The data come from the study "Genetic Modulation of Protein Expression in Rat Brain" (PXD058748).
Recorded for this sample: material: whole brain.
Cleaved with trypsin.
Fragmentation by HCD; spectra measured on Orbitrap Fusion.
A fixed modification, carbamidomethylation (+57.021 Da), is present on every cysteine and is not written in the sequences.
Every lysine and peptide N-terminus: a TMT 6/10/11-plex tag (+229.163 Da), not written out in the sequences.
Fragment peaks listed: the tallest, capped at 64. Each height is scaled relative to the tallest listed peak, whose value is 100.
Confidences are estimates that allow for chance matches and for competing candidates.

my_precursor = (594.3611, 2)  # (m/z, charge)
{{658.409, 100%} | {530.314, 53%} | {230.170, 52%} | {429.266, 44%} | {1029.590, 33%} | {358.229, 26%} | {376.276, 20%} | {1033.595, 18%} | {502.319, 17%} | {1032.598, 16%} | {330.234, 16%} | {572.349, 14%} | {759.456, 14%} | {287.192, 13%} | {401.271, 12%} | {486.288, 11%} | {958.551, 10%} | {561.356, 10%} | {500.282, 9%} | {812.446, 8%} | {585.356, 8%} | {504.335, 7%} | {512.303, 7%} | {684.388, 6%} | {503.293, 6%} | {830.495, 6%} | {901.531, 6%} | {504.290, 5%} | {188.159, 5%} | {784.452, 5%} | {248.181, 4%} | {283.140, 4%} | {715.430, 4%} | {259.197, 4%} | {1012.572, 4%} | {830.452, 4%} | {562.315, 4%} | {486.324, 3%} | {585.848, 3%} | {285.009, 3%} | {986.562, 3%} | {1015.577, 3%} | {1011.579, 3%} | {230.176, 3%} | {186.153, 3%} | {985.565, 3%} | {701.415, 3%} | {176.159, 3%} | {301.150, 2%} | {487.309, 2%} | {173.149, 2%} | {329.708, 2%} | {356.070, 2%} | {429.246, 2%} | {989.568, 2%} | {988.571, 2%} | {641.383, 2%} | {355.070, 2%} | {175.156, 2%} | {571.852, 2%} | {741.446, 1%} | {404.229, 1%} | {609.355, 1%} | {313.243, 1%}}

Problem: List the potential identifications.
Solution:
1. GAATPGQK | confident, 99%

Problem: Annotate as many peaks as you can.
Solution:
- y4, 658.409
- b4, 530.314
- intact tag, 230.170
- b3, 429.266
- b2, 358.229
- y1, 376.276
- a4, 502.319
- a2, 330.234
- y5, 759.456
- b1, 287.192
- a3, 401.271
- y3, 561.356
- b7, 812.446
- parent-H2O^2, 585.356
- y2, 504.335
- b4-H2O, 512.303
- b6, 684.388
- y6, 830.495
- y7, 901.531
- a7, 784.452
- int PGQ, 283.140
- a1, 259.197
- y2-H2O, 486.324
- parent-NH3^2, 585.848
- y2-NH3, 487.309
- y4^2, 329.708
- y4-NH3, 641.383
- y5-H2O, 741.446
- b5-H2O, 609.355

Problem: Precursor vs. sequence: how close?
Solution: m/z (calc) = 594.3611; error = +0.1 ppm.